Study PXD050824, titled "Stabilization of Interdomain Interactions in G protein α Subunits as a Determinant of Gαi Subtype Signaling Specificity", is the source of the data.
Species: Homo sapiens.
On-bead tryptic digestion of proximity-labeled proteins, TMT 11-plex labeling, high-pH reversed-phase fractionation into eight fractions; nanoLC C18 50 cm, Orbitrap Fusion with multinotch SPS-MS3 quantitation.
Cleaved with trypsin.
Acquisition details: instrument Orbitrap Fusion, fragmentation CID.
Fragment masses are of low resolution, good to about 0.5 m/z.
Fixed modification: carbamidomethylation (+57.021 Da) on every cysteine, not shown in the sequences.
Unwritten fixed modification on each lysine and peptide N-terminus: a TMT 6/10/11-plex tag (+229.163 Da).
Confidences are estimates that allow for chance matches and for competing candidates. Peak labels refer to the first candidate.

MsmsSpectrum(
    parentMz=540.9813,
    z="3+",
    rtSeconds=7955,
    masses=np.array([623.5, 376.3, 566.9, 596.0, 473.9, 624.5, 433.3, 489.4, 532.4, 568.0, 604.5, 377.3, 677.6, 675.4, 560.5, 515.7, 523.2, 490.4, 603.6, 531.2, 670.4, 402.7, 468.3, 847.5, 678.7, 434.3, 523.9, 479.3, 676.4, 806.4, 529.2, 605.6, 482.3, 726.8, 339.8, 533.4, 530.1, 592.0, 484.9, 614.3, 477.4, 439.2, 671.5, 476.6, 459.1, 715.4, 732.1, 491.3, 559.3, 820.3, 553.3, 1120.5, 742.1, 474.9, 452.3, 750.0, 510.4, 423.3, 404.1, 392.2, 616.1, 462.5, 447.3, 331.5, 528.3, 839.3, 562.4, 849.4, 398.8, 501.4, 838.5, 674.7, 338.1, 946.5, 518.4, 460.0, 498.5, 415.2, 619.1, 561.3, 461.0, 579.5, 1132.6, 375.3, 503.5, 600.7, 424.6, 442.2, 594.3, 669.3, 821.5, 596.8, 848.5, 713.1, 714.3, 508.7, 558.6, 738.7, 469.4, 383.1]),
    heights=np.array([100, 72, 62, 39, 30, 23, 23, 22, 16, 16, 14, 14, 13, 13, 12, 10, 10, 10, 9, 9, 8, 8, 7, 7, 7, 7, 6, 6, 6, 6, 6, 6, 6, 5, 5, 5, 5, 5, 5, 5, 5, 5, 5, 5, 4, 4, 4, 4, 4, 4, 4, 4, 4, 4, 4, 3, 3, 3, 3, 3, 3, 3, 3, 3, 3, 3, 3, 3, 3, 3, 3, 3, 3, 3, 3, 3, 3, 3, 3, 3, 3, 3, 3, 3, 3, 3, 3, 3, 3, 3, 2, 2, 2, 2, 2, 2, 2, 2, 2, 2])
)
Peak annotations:
ion	m/z
y(1) +K	376.3
y(2) +L	489.4
y(3) +A	560.5
y(4) +D	675.4
b(3) +M[+15.9949]LI	603.6
b(5) +ED	847.5
b(6) +V	946.5
b(6)²⁺	473.9
b(7)²⁺ +D	531.2
b(8) +A	1132.6
y(4) iso1	676.4
b(5) iso1	848.5
Possible peptides: {"M[+15.9949]LIEDVDALK": "99%"}
PTMs: oxidation on M1; Molecular formula: C66[13C]8H127N13[15N]2O22S; Cleavages seen: 6 of 9; Protein match: RNA-binding protein 27 (RBM27, Q9P2N5); Location: 1-10; Species: Homo sapiens; Neutral mass: 1619.922 Da; Order taken from the database: M1-I3, E4-D5